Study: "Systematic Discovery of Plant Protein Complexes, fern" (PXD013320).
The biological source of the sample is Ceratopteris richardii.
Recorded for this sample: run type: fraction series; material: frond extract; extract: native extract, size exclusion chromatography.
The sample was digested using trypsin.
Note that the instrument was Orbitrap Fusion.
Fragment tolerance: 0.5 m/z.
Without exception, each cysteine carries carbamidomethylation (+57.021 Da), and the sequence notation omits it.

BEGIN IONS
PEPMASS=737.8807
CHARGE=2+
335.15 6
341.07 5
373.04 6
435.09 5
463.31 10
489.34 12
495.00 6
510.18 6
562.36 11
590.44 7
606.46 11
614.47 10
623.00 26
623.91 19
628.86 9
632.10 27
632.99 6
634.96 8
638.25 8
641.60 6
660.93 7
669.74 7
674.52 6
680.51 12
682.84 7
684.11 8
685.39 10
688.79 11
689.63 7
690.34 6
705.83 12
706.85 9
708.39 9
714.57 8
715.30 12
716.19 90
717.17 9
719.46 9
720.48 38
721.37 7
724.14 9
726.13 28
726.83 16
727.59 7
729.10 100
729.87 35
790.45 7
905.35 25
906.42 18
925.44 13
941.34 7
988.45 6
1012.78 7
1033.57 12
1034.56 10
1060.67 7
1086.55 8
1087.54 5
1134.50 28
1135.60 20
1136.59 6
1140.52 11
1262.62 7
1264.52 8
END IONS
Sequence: VLQTQDDLVQGMK
Chance of being right: 0.99
Modifications: none; Precursor error: -2.0 ppm; Share of listed intensity explained: 33%; Cleavages seen: 8 of 12; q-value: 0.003; Precursor neutral mass: 1473.747 Da; Stretches of unproven order: V1-L2, D7-L8, G11-K13
Ion assignments: 335.15 is y(3), 341.07 is b(3), 463.31 is y(4), 562.36 is y(5), 632.10 is y(11)++, 685.39 is b(6), 729.10 is precursor-H2O++, 790.45 is y(7), 905.35 is y(8), 906.42 is y(8) M+1, 1033.57 is y(9), 1134.50 is y(10), 1135.60 is y(10) M+1, 1140.52 is b(10), 1262.62 is y(11)